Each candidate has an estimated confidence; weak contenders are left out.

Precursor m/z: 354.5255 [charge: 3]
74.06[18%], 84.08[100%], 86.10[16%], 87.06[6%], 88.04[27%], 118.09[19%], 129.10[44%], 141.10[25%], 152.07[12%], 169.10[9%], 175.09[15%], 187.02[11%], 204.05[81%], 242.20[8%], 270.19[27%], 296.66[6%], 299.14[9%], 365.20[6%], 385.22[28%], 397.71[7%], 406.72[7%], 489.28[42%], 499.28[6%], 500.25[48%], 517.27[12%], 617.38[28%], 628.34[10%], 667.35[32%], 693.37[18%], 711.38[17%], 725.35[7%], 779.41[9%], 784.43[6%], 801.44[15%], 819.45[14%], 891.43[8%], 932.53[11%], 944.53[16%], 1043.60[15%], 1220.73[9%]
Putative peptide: RLDDKTTNV (confident)
PTMs: none; Precursor mass error: +3.2 ppm; Intensity explained: 42%; Backbone bonds with an ion: 6 of 8; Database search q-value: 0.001; Observed mass: 1060.555 Da; Residues the ladder does not order: R1-L2, T7-N8
Fragment assignments:
84.08 → immonium K-NH3
500.25 → b4
385.22 → b3
270.19 → b2
88.04 → immonium D
118.09 → y1
74.06 → immonium T
711.38 → b6-H2O
86.10 → immonium L/I
628.34 → b5
242.20 → a2
406.72 → b7-H2O^2
365.20 → b6^2
87.06 → immonium N

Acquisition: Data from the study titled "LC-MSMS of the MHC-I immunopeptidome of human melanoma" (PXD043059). The sample analysed here came from Homo sapiens. Sample details: extract: MHC class I immunoprecipitated peptides. The experiment did not involve protease digestion of the sample. Instrument for these spectra: orbitrap.